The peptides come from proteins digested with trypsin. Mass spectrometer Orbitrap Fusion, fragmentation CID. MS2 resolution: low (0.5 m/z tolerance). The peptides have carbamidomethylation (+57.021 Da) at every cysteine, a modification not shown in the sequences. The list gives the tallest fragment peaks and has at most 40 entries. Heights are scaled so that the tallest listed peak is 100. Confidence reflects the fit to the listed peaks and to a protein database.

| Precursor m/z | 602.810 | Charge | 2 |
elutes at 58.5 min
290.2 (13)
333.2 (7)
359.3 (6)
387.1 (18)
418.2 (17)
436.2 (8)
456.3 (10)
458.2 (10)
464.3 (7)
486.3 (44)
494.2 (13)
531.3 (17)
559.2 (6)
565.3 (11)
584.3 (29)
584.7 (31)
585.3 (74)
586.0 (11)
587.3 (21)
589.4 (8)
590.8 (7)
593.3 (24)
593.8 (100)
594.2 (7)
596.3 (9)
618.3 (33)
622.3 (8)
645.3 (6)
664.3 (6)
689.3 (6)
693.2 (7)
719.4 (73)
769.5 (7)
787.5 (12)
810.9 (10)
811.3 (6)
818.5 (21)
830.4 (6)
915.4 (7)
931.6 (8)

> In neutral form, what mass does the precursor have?
1203.605 Da [(m/z − 1.00728) × 2].

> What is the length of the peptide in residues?
Residue count: 11.

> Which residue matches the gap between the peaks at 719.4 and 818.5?
The interval measures 99.1 and matches valine (V), residue mass 99.1.

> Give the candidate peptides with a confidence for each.
GSELVTSLQDR
Conf.: confident

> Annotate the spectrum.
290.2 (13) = y2
333.2 (7) = ?
359.3 (6) = a4
387.1 (18) = b4
418.2 (17) = y3
436.2 (8) = ?
456.3 (10) = ?
458.2 (10) = ?
464.3 (7) = ?
486.3 (44) = b5
494.2 (13) = ?
531.3 (17) = y4
559.2 (6) = ?
565.3 (11) = y10-H2O^2
584.3 (29) = ?
584.7 (31) = ?
585.3 (74) = ?
586.0 (11) = ?
587.3 (21) = b6
589.4 (8) = ?
590.8 (7) = ?
593.3 (24) = ?
593.8 (100) = precursor-H2O^2
594.2 (7) = ?
596.3 (9) = ?
618.3 (33) = y5
622.3 (8) = ?
645.3 (6) = ?
664.3 (6) = ?
689.3 (6) = ?
693.2 (7) = ?
719.4 (73) = y6
769.5 (7) = b8-H2O
787.5 (12) = b8
810.9 (10) = ?
811.3 (6) = ?
818.5 (21) = y7
830.4 (6) = ?
915.4 (7) = b9
931.6 (8) = y8

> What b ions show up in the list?
b4, b5, b6, b8 and b9.

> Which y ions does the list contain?
y2, y3, y4, y5, y6, y7 and y8.

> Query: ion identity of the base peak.
The peak at m/z 593.8 comes from precursor-H2O^2, that is, the whole peptide after loss of water.

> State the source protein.
Spermatogenesis-associated protein 4 (AB1Y20_013599, A0AB34II94), residues 147 to 157.